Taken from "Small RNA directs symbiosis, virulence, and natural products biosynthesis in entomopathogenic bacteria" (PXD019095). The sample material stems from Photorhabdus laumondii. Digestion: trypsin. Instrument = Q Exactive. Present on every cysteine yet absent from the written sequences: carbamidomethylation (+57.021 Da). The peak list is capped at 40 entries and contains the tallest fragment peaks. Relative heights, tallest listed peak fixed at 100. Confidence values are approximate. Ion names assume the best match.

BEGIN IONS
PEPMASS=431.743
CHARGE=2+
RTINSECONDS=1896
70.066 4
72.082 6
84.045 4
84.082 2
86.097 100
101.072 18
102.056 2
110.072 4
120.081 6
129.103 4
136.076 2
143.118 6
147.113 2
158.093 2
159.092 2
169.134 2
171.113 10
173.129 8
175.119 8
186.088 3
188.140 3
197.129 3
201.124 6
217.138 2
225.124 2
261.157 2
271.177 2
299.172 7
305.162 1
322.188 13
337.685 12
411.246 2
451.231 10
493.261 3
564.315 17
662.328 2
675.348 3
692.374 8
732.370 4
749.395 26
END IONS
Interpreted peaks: 175.119 -> y1; 322.188 -> y2; 451.231 -> y3; 564.315 -> y4; 692.374 -> y5; 749.395 -> y6; 171.113 -> b2; 299.172 -> b3; 158.093 -> y1-17; 305.162 -> y2-17; 675.348 -> y5-17; 337.685 -> y5-18^2+; 732.370 -> y6-17; 143.118 -> a2; 271.177 -> a3; 186.088 -> int. GQ; 84.045 -> immonium E-18; 86.097 -> immonium L/I; 101.072 -> immonium Q; 102.056 -> immonium E; 120.081 -> immonium F
Best hit: LGQLEFR (firm, 99%)
Mods: none
Calculated monoisotopic mass: 861.4709 Da
Matched intensity: 82%
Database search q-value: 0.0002
Protein match: Peptide chain release factor 2 (prfB, A0A6L9JKN2)
Neutral mass: 861.471 Da
Order taken from the database: none